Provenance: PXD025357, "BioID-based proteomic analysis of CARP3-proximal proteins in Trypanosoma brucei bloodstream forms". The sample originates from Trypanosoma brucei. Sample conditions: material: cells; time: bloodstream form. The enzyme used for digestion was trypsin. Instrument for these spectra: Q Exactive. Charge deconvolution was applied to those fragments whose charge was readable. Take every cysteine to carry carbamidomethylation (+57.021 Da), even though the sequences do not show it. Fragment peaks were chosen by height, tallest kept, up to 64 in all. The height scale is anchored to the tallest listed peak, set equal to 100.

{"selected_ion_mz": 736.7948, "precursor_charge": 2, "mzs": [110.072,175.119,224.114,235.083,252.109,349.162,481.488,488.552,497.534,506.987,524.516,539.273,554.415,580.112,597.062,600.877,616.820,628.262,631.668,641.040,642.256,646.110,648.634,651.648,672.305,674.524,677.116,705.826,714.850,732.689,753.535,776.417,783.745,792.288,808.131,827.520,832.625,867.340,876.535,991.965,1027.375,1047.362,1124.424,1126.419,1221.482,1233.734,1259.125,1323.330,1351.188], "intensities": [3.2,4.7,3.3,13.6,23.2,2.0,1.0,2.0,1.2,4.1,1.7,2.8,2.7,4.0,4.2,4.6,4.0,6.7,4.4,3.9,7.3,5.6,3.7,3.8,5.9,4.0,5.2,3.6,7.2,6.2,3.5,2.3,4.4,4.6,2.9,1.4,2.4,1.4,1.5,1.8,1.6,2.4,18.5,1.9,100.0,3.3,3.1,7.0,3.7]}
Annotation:
175.119	y1 +R
867.340	y7
1027.375	y8 +C
1124.424	y9 +P
1221.482	y10 +P
252.109	b2 +NH
349.162	b3 +P
235.083	b2-17
224.114	a2
110.072	imm. H
Proposed peptides:
  NHPPCASCCVDR (0.90)
Modified residues: only the fixed ones | Chemical formula: C56H89N21O20S3 | Calculated monoisotopic mass: 1471.5755 Da | Intensity explained: 54% | Cleavages seen: 5 of 11 | Protein's organism: Trypanosoma brucei | Order not shown by the fragments: N1-H2, A6-D11